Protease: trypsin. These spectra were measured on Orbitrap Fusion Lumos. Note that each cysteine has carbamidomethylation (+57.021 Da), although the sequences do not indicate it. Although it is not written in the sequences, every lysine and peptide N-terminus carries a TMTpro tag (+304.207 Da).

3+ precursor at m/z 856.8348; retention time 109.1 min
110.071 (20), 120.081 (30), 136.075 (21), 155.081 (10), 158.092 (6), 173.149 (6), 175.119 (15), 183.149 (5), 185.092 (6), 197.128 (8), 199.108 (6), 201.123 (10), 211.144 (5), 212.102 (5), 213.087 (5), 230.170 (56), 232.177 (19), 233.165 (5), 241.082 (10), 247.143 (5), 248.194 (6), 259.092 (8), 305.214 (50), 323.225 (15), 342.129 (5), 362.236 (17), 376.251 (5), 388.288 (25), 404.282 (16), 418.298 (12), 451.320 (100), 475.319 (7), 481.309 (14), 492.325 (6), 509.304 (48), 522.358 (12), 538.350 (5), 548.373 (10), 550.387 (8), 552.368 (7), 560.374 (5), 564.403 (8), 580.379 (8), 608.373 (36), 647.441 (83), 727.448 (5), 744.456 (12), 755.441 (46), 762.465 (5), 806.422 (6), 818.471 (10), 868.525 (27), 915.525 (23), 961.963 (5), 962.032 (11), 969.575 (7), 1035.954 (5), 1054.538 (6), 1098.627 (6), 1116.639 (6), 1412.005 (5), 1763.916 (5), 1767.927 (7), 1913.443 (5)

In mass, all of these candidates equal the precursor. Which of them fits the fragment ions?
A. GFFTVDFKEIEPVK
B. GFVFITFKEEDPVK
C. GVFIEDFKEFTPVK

Candidate B. Count the b and y ions that match: 5 for A, 11 for B and 5 for C.

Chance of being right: 99%
Fragment annotation: [(120.081, "immonium F"), (185.092, "internal DP-CO"), (197.128, "internal PV"), (213.087, "internal DP"), (241.082, "internal EE-H2O"), (247.143, "internal FV"), (259.092, "internal EE"), (305.214, "whole tag"), (342.129, "internal EDP"), (362.236, "b1+"), (451.320, "y1+"), (481.309, "a2+"), (509.304, "b2+"), (550.387, "y2+"), (580.379, "a3+"), (608.373, "b3+"), (647.441, "y3+"), (727.448, "a4+"), (744.456, "y4-H2O+"), (755.441, "b4+"), (762.465, "y4+"), (806.422, "internal KEED"), (868.525, "b5+"), (969.575, "b6+"), (1098.627, "b7-H2O+"), (1116.639, "b7+")]